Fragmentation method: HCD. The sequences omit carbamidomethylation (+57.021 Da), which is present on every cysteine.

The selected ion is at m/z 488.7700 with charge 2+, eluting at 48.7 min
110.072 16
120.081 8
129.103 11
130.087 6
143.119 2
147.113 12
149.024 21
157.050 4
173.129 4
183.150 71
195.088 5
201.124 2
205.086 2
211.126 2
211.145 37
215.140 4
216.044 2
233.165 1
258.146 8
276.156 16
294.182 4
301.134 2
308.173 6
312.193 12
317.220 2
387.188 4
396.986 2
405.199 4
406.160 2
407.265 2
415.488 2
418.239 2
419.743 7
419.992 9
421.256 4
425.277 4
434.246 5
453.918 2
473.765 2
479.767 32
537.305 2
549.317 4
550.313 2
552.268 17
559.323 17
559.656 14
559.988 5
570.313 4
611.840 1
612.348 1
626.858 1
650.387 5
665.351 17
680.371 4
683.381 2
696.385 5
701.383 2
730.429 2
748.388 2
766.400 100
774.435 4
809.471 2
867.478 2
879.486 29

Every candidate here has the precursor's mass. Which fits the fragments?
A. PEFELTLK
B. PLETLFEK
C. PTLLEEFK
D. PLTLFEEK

Option D, PLTLFEEK. Ion matches (b and y): 2 for A, 6 for B, 7 for C and 11 for D.

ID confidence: strong, 90%
Identified fragments: 120.08 -> immonium F | 129.10 -> y1-H2O | 130.09 -> y1-NH3 | 147.11 -> y1 | 183.15 -> a2 | 211.15 -> b2 | 215.14 -> int(LT) | 258.15 -> y2-H2O | 276.16 -> y2 | 294.18 -> b3-H2O | 312.19 -> b3 | 387.19 -> y3-H2O | 405.20 -> y3 | 406.16 -> int(FEE) | 407.27 -> b4-H2O | 425.28 -> b4 | 479.77 -> parent-H2O++ | 552.27 -> y4 | 665.35 -> y5 | 683.38 -> b6-H2O | 701.38 -> b6 | 748.39 -> y6-H2O | 766.40 -> y6 | 879.49 -> y7